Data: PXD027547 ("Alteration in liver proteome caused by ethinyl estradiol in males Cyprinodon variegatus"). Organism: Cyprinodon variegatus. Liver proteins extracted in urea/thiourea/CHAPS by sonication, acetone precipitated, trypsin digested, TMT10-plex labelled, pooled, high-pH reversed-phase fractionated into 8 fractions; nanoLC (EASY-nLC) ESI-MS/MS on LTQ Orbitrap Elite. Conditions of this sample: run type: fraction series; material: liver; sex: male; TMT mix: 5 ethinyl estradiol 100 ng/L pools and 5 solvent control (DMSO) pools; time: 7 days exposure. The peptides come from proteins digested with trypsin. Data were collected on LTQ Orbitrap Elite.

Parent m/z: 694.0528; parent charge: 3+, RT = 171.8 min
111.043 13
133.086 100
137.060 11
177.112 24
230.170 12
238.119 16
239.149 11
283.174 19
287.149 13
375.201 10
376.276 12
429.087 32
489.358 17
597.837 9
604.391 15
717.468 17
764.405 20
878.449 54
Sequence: [TMT6plex]-EYLENPASMVLDLK[TMT6plex] (confidence 90%)
Calculated monoisotopic mass: 2079.1328 Da | Precursor mass error: +1.8 ppm | Bonds covered: 6 of 13 | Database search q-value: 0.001 | Organism: Cyprinodon variegatus | Measured neutral mass: 2079.137 Da
Fragment matches: {"b5": 878.449, "b4": 764.405, "y4": 717.468, "y2": 489.358, "y3": 604.391, "y1": 376.276, "cleaved tag": 230.170}